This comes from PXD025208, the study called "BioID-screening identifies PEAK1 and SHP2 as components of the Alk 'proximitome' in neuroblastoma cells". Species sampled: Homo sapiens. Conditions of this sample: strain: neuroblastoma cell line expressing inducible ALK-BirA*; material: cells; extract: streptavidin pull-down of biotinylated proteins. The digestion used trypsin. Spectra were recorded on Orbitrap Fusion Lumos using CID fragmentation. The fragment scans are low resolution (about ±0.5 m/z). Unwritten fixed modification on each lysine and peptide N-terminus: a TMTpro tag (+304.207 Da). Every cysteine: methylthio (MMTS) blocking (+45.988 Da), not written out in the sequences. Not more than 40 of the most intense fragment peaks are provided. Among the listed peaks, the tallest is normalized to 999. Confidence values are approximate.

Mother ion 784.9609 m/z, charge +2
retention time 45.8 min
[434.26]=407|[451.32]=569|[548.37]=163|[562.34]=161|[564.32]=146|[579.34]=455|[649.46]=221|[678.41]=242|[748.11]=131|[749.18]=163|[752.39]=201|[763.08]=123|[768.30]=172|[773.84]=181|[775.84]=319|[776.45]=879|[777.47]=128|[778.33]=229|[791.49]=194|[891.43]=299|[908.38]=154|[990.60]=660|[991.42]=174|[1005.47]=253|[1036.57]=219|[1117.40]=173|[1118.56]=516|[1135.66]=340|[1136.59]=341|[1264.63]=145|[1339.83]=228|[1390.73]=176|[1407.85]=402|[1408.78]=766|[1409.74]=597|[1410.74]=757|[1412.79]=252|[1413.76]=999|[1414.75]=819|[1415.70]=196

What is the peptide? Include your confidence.
#1 ENTELVQK [0.99]

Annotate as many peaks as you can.
| m/z | ion |
|---|---|
| 451.32 | y1 |
| 579.34 | y2 |
| 678.41 | y3 |
| 791.49 | y4 |
| 1135.66 | y7 |
| 434.26 | b1 |
| 548.37 | b2 |
| 649.46 | b3 |
| 778.33 | b4 |
| 891.43 | b5 |
| 990.60 | b6 |
| 1118.56 | b7 |
| 562.34 | y2-NH3 |
| 775.84 | precursor-H2O 2+ |
| 991.42 | b6 13C |

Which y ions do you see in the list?
y1, y2, y3, y4 and y7.

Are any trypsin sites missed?
No site was missed.